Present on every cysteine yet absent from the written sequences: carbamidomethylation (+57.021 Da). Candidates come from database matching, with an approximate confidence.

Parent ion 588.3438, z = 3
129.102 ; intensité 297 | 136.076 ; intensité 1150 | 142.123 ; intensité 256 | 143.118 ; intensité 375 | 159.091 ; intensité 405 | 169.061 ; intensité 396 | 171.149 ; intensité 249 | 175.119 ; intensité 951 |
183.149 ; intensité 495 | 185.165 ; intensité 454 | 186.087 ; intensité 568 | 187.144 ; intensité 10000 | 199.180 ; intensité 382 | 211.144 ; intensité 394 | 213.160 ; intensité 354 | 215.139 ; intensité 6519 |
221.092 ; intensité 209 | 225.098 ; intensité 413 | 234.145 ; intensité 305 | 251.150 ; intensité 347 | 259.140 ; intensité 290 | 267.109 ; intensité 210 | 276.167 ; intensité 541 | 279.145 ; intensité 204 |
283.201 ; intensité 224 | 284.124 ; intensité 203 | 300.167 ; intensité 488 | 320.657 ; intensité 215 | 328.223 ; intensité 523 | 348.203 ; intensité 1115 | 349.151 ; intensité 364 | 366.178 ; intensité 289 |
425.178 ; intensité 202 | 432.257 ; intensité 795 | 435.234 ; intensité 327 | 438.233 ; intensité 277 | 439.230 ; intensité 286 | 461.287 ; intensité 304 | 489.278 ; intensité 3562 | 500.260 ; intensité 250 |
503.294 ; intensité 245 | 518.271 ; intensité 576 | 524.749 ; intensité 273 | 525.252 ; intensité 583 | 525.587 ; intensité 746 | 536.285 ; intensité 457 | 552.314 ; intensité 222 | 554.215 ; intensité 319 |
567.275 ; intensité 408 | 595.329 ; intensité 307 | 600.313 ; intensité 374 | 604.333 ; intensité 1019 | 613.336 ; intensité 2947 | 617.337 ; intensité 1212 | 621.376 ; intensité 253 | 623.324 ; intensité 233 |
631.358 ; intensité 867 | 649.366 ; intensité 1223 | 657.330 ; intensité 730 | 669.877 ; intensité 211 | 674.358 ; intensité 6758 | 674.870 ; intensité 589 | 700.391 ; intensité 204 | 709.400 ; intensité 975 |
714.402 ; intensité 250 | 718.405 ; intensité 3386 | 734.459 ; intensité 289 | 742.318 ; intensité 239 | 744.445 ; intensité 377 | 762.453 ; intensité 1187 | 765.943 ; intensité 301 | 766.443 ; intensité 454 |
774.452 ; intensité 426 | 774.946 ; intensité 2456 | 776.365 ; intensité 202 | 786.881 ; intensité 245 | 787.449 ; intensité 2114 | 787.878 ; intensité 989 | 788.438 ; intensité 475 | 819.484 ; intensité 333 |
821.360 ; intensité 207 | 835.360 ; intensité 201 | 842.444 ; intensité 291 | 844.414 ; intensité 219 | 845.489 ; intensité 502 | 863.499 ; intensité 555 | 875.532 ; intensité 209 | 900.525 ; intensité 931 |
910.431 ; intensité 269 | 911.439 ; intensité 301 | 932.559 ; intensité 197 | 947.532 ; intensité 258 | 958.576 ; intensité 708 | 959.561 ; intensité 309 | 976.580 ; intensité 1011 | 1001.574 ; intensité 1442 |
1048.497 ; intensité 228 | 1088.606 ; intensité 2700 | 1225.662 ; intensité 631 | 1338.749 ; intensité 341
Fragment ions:
* 175.119 = y1
* 276.167 = y2
* 432.257 = y4
* 489.278 = y5
* 617.337 = y6
* 674.358 = y7
* 787.449 = y8
* 900.525 = y9
* 1001.574 = y10
* 1088.606 = y11
* 1225.662 = y12
* 613.336 = y12²⁺
* 1338.749 = y13
* 669.877 = y13²⁺
* 718.405 = y14²⁺
* 774.946 = y15²⁺
* 215.139 = b2
* 328.223 = b3
* 762.453 = b7
* 863.499 = b8
* 976.580 = b9
* 259.140 = y2-NH3
* 600.313 = y6-NH3
* 300.167 = y6-H2O²⁺
* 657.330 = y7-NH3
* 604.333 = y12-H2O²⁺
* 709.400 = y14-H2O²⁺
* 765.943 = y15-H2O²⁺
* 845.489 = b8-H2O
* 958.576 = b9-H2O
* 187.144 = a2
* 734.459 = a7
* 183.149 = int. IP-CO
* 186.087 = int. GQ
* 211.144 = int. IP
* 225.098 = int. HS
* 251.150 = int. LH
* 348.203 = int. PLH
* 435.234 = int. PLHS
* 439.230 = int. LHST
* 461.287 = int. IPLH
* 536.285 = int. PLHST
* 649.366 = int. PLHSTL
* 766.443 = y15-H2O²⁺ iso1
Likeliest peptide: TLIPLHSTLIGQGGVTR (confidence 0.99)
Modifications: none; Formula: C78H135N23O23; Explained intensity: 76%; Backbone bonds with an ion: 14 of 16; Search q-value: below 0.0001; Order not shown by the fragments: T1-L2, G14-V15

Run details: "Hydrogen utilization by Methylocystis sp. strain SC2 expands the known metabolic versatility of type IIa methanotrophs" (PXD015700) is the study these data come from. Species sampled: Methylocystis hydrogenophila. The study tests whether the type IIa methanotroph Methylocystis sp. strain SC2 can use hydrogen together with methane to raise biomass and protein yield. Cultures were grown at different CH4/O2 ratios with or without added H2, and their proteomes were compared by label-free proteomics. Experimental condition: strain: SC2; material: cells. The protease here was trypsin. Measured on Q Exactive.